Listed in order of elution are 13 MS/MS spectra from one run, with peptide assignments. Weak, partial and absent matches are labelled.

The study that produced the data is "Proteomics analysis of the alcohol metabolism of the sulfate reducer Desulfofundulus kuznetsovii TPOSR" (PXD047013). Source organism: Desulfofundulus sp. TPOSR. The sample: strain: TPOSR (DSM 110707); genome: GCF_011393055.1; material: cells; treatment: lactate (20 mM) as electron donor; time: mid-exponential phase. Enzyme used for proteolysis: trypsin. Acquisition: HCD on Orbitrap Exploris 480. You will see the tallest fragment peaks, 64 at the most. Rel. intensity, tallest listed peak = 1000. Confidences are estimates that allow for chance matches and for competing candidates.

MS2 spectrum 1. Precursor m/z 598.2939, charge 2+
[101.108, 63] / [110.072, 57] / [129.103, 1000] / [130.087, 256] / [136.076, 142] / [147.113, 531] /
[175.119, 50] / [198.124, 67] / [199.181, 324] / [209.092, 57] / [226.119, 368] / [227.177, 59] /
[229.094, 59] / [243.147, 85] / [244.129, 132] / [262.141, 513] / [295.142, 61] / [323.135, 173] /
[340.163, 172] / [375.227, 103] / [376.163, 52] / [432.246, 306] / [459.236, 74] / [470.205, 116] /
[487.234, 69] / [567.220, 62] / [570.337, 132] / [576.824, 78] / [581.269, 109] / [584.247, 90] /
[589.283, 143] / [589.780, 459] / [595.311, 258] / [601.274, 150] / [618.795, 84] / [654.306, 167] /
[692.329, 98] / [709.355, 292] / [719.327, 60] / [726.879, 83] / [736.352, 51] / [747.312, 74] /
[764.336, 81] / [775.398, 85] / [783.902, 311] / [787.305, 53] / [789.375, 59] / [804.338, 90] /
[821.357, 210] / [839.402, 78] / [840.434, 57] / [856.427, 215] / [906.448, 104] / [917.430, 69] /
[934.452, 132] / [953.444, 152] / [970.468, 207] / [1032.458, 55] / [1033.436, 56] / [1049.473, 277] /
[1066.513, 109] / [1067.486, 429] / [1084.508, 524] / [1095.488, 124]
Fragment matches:
* 101.108 = a(1)
* 129.103 = y(1)-H2O
* 130.087 = y(1)-NH3
* 136.076 = immonium Y
* 147.113 = y(1)
* 198.124 = a(2)
* 209.092 = b(2)-NH3
* 226.119 = b(2)
* 244.129 = y(2)-H2O
* 262.141 = y(2)
* 323.135 = b(3)-NH3
* 340.163 = b(3)
* 375.227 = y(3)
* 376.163 = int. NFN
* 432.246 = y(4)
* 459.236 = a(4)
* 470.205 = b(4)-NH3
* 487.234 = b(4)
* 584.247 = b(5)-NH3
* 589.283 = precursor-H2O++
* 589.780 = precursor-NH3++
* 595.311 = y(5)
* 601.274 = b(5)
* 692.329 = y(6)-NH3
* 709.355 = y(6)
* 747.312 = b(6)-NH3
* 764.336 = b(6)
* 804.338 = b(7)-NH3
* 821.357 = b(7)
* 839.402 = y(7)-NH3
* 856.427 = y(7)
* 906.448 = a(8)
* 917.430 = b(8)-NH3
* 934.452 = b(8)
* 953.444 = y(8)-NH3
* 970.468 = y(8)
* 1032.458 = b(9)-NH3
* 1049.473 = b(9)
* 1067.486 = y(9)
Assignment: KN[Ammonia-loss]NFNYGLDK
Certainty: possible
Competing matches: KNN[Ammonia-loss]FNYGLDK (unlikely)
Positional isomers that this scan does not fully resolve.

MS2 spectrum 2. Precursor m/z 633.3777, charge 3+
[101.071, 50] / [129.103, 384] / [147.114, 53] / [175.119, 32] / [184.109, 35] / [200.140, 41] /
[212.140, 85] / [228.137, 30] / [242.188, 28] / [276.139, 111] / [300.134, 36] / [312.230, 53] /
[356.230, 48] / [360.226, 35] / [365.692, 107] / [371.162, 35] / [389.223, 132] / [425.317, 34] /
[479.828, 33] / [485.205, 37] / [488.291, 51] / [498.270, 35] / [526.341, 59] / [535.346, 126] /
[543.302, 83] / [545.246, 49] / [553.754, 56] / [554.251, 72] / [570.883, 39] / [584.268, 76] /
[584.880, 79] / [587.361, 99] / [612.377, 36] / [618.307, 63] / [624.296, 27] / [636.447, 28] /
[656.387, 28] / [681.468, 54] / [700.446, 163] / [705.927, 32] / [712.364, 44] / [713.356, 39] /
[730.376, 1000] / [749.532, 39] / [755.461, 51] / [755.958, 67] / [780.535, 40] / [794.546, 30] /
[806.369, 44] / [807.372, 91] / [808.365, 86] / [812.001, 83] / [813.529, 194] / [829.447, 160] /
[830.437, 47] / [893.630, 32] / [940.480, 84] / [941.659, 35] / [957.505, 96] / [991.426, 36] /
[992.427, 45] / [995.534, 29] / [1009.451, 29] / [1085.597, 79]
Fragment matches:
* 101.071 = immonium Q
* 129.103 = y(1)-H2O
* 147.114 = y(1)
* 312.230 = int. IVV
* 356.230 = int. VKQ
* 360.226 = y(3)
* 365.692 = y(7)++
* 425.317 = int. IVVL
* 485.205 = int. PGTDN
* 543.302 = y(10)++
* 584.268 = int. PGTDNV
* 712.364 = y(7)-H2O
* 713.356 = y(7)-NH3
* 730.376 = y(7)
* 829.447 = y(8)
* 940.480 = y(9)-NH3
* 957.505 = y(9)
* 1085.597 = y(10)
Assignment: MRIVVLVKQVPGTDNVK as its M+2 isotope
Certainty: probable
Elemental formula: C84H150N24O23S
Backbone bonds with an ion: 6 of 16
Source protein: Electron transfer flavoprotein small subunit (GFC01_11555, A0A6N7IS37)

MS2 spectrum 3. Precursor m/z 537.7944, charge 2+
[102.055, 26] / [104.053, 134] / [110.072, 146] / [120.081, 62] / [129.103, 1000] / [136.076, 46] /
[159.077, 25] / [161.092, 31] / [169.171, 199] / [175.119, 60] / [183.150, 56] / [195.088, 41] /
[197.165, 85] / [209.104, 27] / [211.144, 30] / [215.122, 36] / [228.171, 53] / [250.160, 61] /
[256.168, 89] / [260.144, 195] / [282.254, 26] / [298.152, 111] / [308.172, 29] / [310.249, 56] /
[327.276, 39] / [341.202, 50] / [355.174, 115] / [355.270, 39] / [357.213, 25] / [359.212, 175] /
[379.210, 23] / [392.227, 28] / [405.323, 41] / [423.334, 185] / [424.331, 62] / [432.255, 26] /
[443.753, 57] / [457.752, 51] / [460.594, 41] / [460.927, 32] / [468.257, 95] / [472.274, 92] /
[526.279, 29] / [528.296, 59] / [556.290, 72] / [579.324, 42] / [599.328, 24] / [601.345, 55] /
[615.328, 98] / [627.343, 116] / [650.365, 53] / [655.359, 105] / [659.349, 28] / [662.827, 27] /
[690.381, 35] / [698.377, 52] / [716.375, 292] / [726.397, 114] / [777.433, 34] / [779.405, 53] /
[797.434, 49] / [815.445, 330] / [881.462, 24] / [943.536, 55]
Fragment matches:
* 104.053 = immonium M
* 110.072 = immonium H
* 120.081 = immonium F
* 161.092 = y(2)
* 260.144 = b(2)
* 298.152 = y(3)
* 308.172 = int. LGH
* 341.202 = b(3)-H2O
* 355.174 = y(4)
* 359.212 = b(3)
* 379.210 = int. LGHA
* 457.752 = b(8)++
* 468.257 = y(5)
* 472.274 = y(9)++
* 615.328 = y(6)
* 716.375 = y(7)
* 777.433 = b(7)
* 797.434 = y(8)-H2O
* 815.445 = y(8)
* 943.536 = y(9)
Assignment: MKVTFLGHAA
Certainty: confident
Elemental formula: C49H79N13O12S
Backbone bonds with an ion: 8 of 9
Source protein: UPF0173 metal-dependent hydrolase SAMN02745219_00930 (SAMN02745219_00930, A0A1M6DIU6)

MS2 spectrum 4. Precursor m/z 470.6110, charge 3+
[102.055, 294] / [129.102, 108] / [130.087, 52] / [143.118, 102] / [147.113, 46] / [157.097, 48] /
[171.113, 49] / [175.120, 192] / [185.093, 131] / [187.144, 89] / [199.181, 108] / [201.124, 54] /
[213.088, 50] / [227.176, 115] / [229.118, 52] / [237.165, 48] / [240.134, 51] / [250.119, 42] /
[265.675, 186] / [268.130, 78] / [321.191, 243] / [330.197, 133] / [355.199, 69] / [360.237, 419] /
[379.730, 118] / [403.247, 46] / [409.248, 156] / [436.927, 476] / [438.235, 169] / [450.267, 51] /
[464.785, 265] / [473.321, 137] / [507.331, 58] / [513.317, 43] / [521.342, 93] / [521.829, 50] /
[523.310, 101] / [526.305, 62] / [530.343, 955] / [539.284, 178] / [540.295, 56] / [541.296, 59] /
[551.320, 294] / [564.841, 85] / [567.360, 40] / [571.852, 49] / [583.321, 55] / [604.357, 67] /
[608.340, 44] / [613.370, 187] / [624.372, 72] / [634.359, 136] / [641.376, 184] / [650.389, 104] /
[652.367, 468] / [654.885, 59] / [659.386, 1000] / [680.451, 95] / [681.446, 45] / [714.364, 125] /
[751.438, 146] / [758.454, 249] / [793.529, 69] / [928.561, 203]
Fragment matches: none made
Assignment: unknown

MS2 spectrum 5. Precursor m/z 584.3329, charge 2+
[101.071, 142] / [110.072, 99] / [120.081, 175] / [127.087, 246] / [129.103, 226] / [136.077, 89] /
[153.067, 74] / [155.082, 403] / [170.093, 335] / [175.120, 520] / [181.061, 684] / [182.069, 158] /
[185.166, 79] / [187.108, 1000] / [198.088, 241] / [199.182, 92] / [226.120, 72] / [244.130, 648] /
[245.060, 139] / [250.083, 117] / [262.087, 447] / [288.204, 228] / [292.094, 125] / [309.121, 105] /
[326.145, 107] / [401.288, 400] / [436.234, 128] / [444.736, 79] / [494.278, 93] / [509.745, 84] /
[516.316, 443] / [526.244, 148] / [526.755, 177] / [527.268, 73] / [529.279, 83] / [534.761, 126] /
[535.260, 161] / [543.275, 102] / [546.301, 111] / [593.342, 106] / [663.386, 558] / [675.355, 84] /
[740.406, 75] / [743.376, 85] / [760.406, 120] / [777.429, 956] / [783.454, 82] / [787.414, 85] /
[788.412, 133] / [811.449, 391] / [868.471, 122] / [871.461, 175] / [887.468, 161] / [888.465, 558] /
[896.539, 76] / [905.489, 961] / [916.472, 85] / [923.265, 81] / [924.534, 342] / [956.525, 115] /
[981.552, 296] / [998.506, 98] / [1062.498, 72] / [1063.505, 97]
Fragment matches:
* 110.072 = immonium H
* 120.081 = immonium F
* 187.108 = y(2)
* 226.120 = y(3)-H2O
* 244.130 = y(3)
* 494.278 = b(4)
* 593.342 = b(5)
* 740.406 = b(6)
* 783.454 = a(7)
* 811.449 = b(7)
* 896.539 = a(8)
* 924.534 = b(8)
* 981.552 = b(9)
Assignment: KHDIVFAIGPA
Certainty: confident
Elemental formula: C55H86N14O14
Backbone bonds with an ion: 6 of 10

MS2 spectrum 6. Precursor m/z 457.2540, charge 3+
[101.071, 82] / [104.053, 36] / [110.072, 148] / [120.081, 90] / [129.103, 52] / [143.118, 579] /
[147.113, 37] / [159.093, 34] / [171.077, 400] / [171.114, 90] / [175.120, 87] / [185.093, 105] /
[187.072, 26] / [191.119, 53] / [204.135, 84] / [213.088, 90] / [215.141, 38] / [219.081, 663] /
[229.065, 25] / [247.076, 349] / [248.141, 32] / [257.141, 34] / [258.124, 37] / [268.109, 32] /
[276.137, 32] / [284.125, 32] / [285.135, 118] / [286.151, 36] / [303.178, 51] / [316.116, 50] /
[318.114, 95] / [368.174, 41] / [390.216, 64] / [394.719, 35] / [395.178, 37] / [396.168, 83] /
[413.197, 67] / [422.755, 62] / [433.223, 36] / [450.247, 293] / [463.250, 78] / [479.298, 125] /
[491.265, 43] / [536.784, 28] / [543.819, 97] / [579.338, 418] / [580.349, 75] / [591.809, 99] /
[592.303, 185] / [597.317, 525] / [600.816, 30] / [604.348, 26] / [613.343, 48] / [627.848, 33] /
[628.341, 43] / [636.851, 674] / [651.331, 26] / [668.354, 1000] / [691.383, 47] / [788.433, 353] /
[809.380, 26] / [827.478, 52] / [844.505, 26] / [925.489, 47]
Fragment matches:
* 175.120 = y(1)
* 185.093 = a(2)
* 213.088 = b(2)
* 284.125 = b(3)
* 316.116 = int. DAE
* 422.755 = y(7)++
* 479.298 = y(8)++
* 543.819 = y(9)++
* 579.338 = y(10)++
* 613.343 = y(5)-NH3
* 627.848 = y(11)-H2O++
* 628.341 = y(11)-NH3++
* 636.851 = y(11)++
* 827.478 = y(7)-NH3
* 844.505 = y(7)
Assignment: PDAEITIIERGR
Certainty: confident
Elemental formula: C58H100N18O20
Backbone bonds with an ion: 6 of 11
Source protein: NADPH-dependent 2,4-dienoyl-CoA reductase, sulfur reductase (SAMN02745219_01747, A0A1M6GIJ0)

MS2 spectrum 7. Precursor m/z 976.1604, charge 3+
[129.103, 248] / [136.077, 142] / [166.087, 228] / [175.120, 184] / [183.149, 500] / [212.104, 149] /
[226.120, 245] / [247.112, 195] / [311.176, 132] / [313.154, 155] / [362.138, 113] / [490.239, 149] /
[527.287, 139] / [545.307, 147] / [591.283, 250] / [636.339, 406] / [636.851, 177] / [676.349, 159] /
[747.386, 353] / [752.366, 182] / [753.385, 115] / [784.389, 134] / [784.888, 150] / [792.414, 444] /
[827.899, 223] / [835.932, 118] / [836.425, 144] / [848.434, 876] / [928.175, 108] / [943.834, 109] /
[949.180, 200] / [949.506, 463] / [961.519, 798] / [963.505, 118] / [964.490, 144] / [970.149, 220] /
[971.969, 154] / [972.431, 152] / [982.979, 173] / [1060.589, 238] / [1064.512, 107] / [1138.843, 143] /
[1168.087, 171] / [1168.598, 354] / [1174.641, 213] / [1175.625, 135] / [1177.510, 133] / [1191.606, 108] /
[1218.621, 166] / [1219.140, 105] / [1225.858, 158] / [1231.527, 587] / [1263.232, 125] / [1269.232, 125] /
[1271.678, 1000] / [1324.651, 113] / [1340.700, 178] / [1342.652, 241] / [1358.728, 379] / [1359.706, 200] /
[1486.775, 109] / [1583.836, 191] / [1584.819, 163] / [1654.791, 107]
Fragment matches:
* 136.077 = immonium Y
* 175.120 = y(1)
* 212.104 = int. PN
* 226.120 = int. PQ
* 247.112 = b(2)
* 311.176 = int. PNV
* 313.154 = int. SPQ
* 362.138 = b(3)
* 490.239 = b(4)
* 527.287 = b(5)-CH4SO
* 545.307 = y(4)
* 591.283 = b(5)
* 636.339 = y(11)++
* 676.349 = y(5)
* 747.386 = y(6)
* 752.366 = int. PFKEYS
* 784.389 = b(13)++
* 784.888 = b(13)++ iso1
* 792.414 = y(14)++
* 827.899 = b(14)++
* 835.932 = y(15)++
* 848.434 = y(7)
* 961.519 = y(8)
* 963.505 = b(8)
* 970.149 = precursor-NH3+++
* 982.979 = b(17)++
* 1060.589 = y(9)
* 1168.087 = y(20)++
* 1168.598 = y(20)++ iso1
* 1174.641 = y(10)
* 1191.606 = b(10)-CH4SO
* 1218.621 = y(21)++
* 1271.678 = y(11)
* 1324.651 = b(11)-H2O
* 1340.700 = y(12)-H2O
* 1342.652 = b(11)
* 1358.728 = y(12)
* 1486.775 = y(13)
* 1583.836 = y(14)
* 1654.791 = b(14)
Assignment: VM[Oxidation]DKTPFKEYSPQSPNVITAMQLER as its M+1 isotope
Certainty: confident
Elemental formula: C128H205N33O41S2
Backbone bonds with an ion: 18 of 24
Source protein: Heterodisulfide reductase subunit A (SAMN02745219_03294, A0A1M6M178)

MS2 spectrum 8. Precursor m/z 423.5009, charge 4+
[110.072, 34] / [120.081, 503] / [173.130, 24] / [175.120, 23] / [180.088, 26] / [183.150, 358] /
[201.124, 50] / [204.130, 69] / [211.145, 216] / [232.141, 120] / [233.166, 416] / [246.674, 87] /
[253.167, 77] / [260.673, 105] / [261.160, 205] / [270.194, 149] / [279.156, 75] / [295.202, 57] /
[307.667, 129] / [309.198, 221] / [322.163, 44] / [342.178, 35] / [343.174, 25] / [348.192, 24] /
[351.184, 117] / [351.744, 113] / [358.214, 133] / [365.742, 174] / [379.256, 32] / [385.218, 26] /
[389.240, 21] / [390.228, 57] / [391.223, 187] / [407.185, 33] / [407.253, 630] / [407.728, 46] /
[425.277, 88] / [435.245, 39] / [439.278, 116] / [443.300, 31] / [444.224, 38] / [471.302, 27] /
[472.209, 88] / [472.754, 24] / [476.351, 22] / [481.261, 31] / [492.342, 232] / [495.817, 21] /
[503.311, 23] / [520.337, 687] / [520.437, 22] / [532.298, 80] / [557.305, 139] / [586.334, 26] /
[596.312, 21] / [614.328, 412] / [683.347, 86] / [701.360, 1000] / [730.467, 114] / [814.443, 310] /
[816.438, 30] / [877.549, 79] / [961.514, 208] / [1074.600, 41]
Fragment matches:
* 110.072 = immonium H
* 120.081 = immonium F
* 173.130 = int. LS-CO
* 175.120 = y(1)
* 183.150 = int. LP-CO
* 201.124 = int. LS
* 204.130 = b(3)++
* 211.145 = int. LP
* 232.141 = y(2)
* 233.166 = int. LF-CO
* 253.167 = b(2)-NH3
* 260.673 = b(4)++
* 261.160 = int. LF
* 270.194 = b(2)
* 279.156 = y(5)++
* 307.667 = y(6)++
* 309.198 = b(5)++
* 342.178 = y(7)-H2O++
* 343.174 = y(3)-H2O
* 348.192 = int. FLS
* 351.184 = y(7)++
* 358.214 = int. PLF
* 365.742 = b(6)++
* 379.256 = a(3)
* 389.240 = b(3)-H2O
* 390.228 = b(3)-NH3
* 407.253 = b(3)
* 407.728 = y(8)++
* 439.278 = b(7)++
* 444.224 = y(4)
* 472.754 = y(9)-NH3++
* 481.261 = y(9)++
* 492.342 = a(4)
* 495.817 = b(8)++
* 503.311 = b(4)-NH3
* 520.337 = b(4)
* 557.305 = y(5)
* 586.334 = y(11)++
* 596.312 = y(6)-H2O
* 614.328 = y(6)
* 683.347 = y(7)-H2O
* 701.360 = y(7)
* 730.467 = b(6)
* 814.443 = y(8)
* 877.549 = b(7)
* 961.514 = y(9)
* 1074.600 = y(10)
Assignment: IRHLPLFLSGLT[Dehydrated]EGR
Certainty: possible
Competing matches: IRHLPLFLSGLTE[Dehydrated]GR (unlikely)
Positional isomers that this scan does not fully resolve.
Source protein: Iron-sulfur cluster-binding protein (SAMN02745219_00336, A0A1M6B7J8)

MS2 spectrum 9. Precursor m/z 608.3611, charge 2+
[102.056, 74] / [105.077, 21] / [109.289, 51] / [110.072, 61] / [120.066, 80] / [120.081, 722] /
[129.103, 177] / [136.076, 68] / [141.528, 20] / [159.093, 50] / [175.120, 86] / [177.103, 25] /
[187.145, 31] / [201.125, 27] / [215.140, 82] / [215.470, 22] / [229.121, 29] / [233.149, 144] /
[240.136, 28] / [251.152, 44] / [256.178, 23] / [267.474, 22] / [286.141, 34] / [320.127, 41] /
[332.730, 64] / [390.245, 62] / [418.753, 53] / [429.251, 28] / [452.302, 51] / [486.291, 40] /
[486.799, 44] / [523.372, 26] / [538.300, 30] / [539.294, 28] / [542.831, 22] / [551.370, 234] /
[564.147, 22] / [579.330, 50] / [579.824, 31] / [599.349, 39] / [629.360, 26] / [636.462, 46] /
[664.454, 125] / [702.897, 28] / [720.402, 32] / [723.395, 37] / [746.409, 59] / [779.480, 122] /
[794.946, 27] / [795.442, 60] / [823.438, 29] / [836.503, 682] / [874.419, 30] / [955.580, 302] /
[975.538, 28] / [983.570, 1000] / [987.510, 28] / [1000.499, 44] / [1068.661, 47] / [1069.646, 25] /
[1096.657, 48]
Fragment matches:
* 102.056 = y(1)-H2O
* 120.066 = y(1)
* 120.081 = immonium F
* 201.125 = int. ID-CO
* 215.140 = y(2)-H2O
* 229.121 = int. ID
* 233.149 = y(2)
* 256.178 = b(2)
* 286.141 = int. IDG
* 320.127 = int. DGF
* 332.730 = b(6)++
* 390.245 = b(7)++
* 418.753 = b(8)++
* 452.302 = b(4)
* 523.372 = a(5)
* 551.370 = b(5)
* 636.462 = a(6)
* 664.454 = b(6)
* 746.409 = y(7)-H2O
* 779.480 = b(7)
* 836.503 = b(8)
* 955.580 = a(9)
* 983.570 = b(9)
* 1068.661 = a(10)
* 1096.657 = b(10)
Assignment: RVPVVIDGFIT
Certainty: confident
Elemental formula: C57H94N14O15
Backbone bonds with an ion: 8 of 10

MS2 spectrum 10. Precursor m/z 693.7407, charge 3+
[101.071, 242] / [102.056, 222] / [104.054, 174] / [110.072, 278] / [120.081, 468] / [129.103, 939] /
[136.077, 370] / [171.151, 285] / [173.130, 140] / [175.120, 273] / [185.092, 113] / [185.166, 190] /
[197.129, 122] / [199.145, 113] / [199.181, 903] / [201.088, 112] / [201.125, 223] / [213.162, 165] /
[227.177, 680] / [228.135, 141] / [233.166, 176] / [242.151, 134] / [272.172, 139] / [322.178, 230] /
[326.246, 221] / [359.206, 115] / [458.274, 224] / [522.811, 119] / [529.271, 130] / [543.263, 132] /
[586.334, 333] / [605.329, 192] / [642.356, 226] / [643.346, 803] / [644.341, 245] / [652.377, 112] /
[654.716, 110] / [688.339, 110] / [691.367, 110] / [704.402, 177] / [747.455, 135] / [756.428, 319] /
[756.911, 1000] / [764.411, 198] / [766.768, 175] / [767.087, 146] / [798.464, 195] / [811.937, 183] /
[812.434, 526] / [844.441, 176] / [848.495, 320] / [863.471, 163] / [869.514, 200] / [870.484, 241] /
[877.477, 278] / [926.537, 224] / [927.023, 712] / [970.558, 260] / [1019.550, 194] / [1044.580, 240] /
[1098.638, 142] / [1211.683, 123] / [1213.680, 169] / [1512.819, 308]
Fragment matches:
* 101.071 = immonium Q
* 102.056 = immonium E
* 175.120 = y(1)
* 185.166 = int. LV-CO
* 199.181 = a(2)
* 213.162 = int. LV
* 227.177 = b(2)
* 242.151 = int. IQ
* 322.178 = y(5)++
* 326.246 = b(3)
* 529.271 = y(4)-NH3
* 543.263 = int. PW[Oxidation]DK
* 643.346 = y(5)
* 756.428 = y(6)
* 756.911 = y(12)++
* 811.937 = y(13)-H2O++
* 812.434 = y(13)-NH3++
* 848.495 = b(7)-H2O
* 869.514 = y(7)
* 877.477 = y(14)++
* 927.023 = y(15)++
* 970.558 = y(8)
* 1213.680 = y(10)
* 1512.819 = y(12)
Assignment: LLVIQPW[Oxidation]DKTILPEIER
Certainty: unlikely

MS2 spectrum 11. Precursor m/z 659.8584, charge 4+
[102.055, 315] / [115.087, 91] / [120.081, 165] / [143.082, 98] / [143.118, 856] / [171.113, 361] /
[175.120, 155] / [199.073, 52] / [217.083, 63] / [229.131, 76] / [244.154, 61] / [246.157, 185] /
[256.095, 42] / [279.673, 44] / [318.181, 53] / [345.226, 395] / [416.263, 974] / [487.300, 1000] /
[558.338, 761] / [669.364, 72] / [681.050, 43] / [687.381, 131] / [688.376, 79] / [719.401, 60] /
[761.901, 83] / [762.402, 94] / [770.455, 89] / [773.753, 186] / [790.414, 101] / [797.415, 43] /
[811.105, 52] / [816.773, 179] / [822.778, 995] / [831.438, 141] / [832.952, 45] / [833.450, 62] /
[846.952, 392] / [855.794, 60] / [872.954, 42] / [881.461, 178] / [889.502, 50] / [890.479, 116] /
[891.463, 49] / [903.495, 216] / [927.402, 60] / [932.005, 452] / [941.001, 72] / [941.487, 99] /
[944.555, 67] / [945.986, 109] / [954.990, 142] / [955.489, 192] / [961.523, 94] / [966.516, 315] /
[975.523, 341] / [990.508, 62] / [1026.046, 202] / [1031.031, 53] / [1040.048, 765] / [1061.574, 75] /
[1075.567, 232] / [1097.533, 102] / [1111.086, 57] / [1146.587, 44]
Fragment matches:
* 102.055 = immonium E
* 120.081 = immonium F
* 831.438 = y(14)-H2O++
Assignment: VTNRGLVDTVNFRFVDLVIEETV as its M+1 isotope
Certainty: unlikely

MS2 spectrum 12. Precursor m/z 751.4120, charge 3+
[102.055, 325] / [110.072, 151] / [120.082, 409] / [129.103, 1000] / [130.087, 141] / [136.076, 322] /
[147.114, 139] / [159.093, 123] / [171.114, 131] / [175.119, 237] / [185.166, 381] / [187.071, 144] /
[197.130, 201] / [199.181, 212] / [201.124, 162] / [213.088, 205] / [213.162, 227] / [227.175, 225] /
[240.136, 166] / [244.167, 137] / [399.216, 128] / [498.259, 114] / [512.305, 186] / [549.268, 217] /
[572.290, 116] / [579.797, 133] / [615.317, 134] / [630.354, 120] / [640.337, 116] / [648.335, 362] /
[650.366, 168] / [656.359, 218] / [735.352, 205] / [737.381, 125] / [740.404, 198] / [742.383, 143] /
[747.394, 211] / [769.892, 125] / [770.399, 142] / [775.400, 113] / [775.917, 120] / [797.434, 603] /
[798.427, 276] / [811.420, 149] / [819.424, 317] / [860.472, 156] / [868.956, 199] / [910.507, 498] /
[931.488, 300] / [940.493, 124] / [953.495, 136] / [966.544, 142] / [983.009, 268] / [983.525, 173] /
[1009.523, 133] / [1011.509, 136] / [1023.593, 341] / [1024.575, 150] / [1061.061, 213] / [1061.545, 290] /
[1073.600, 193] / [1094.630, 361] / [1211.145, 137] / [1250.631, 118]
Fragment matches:
* 102.055 = a(1)
* 110.072 = immonium H
* 175.119 = y(1)
* 240.136 = b(2)-H2O
* 399.216 = y(3)
* 512.305 = y(9)++
* 579.797 = b(11)++
* 615.317 = b(12)++
* 740.404 = y(6)
* 797.434 = y(7)
* 910.507 = y(8)
* 1023.593 = y(9)
* 1094.630 = y(10)
Assignment: EKM[Oxidation]GQLAGLN[Deamidated]VAIIGDILHSR
Certainty: possible
Competing matches: EKM[Oxidation]GQ[Deamidated]LAGLNVAIIGDILHSR (unlikely)

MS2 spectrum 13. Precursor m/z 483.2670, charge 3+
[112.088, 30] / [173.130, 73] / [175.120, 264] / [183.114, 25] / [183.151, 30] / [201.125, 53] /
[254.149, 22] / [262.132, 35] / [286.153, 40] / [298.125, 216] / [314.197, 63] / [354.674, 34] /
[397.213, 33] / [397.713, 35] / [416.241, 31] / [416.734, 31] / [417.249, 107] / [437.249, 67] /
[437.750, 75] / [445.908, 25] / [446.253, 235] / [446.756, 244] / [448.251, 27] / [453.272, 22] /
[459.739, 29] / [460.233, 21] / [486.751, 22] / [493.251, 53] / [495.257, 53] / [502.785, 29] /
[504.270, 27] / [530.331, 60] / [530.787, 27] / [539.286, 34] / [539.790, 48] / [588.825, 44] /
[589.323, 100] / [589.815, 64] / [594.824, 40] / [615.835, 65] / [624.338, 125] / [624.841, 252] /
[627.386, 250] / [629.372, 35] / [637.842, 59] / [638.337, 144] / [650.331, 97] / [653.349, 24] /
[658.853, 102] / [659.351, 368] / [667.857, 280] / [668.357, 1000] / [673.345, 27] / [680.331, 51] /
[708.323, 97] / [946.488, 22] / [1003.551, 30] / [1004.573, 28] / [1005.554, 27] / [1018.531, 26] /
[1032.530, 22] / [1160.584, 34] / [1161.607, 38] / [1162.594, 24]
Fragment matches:
* 112.088 = immonium R-NH3
* 173.130 = a(2)
* 175.120 = y(1)
* 183.114 = b(2)-H2O
* 201.125 = b(2)
* 254.149 = b(3)-H2O
* 286.153 = y(2)-H2O
* 314.197 = y(5)++
* 417.249 = y(3)
* 453.272 = int. PILE
* 495.257 = y(8)-NH3++
* 530.331 = y(4)
* 539.286 = y(9)++
* 588.825 = y(10)++
* 615.835 = y(11)-NH3++
* 624.338 = y(11)++
* 627.386 = y(5)
* 658.853 = y(12)-H2O++
* 659.351 = y(12)-NH3++
* 667.857 = y(12)++
* 680.331 = a(7)
* 708.323 = b(7)
Assignment: ISAVADLLPILER + a calcium ion in place of two protons (+37.947 Da) (site open)
Certainty: probable
Source protein: Chaperonin GroEL (groEL, A0A1M6E6S5)